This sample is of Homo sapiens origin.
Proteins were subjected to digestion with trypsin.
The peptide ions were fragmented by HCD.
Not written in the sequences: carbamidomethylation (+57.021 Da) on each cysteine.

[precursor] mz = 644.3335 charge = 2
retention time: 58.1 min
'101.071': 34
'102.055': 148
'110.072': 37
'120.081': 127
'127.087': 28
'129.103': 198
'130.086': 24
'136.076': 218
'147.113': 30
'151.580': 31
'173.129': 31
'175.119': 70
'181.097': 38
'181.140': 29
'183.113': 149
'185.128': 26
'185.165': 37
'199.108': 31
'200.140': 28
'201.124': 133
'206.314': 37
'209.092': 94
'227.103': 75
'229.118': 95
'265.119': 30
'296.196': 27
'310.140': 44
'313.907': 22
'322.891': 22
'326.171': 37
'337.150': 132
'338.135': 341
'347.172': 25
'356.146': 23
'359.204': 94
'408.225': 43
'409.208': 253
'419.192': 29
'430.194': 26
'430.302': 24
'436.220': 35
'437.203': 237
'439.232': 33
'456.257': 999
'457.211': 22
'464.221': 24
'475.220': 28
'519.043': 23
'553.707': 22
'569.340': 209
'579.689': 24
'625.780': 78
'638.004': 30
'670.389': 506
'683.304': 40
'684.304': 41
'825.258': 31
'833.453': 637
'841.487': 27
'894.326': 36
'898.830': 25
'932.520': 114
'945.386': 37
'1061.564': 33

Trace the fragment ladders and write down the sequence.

The neutral mass of the precursor (m/z 644.3335, 2+) is 1286.652 Da.

y fragments, read from the C-terminus, starting with one water and one proton (19.018):
y1 175.119: +156.101 = R
y3 359.204: +184.085 = a gap that fits P + S (order open)
y4 456.257: +97.053 = P
y5 569.340: +113.083 = L/I
y6 670.389: +101.049 = T
y7 833.453: +163.064 = Y
y8 932.520: +99.067 = V
y9 1061.564: +129.044 = perhaps E
The last y ion falls 226.10 short of MH+, which corresponds to a gap that fits E + P (order open)

We read the b series from the N-terminus, starting from a proton (1.007):
b2 227.103: +226.096 = a gap that fits E + P (order open)
b3 356.146: +129.043 = perhaps E

These steps get as far as [226.096 Da][129.043 Da]VYTLP[184.085 Da]R, leaving the gaps open. Read L as L or I.

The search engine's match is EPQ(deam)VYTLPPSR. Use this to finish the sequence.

Gap 226.096 -> EP (226.095)
Gap 129.043 -> Q(deam) (129.043)
Gap 184.085 -> PS (184.085)
Whole peptide: calculated 1286.651 Da, measured 1286.652.

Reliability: very high, 99%
Identified fragments: 102.055 (a1), 136.076 (imm. Y), 175.119 (y1), 199.108 (a2), 201.124 (Q(deam)V-CO internal), 209.092 (b2-H2O), 227.103 (b2), 229.118 (Q(deam)V internal), 265.119 (YT internal), 326.171 (PQ(deam)V internal), 338.135 (b3-H2O), 356.146 (b3), 359.204 (y3), 408.225 (y7-H2O^2), 437.203 (b4-H2O), 439.232 (y4-NH3), 456.257 (y4), 569.340 (y5), 670.389 (y6), 833.453 (y7), 932.520 (y8), 1061.564 (y9)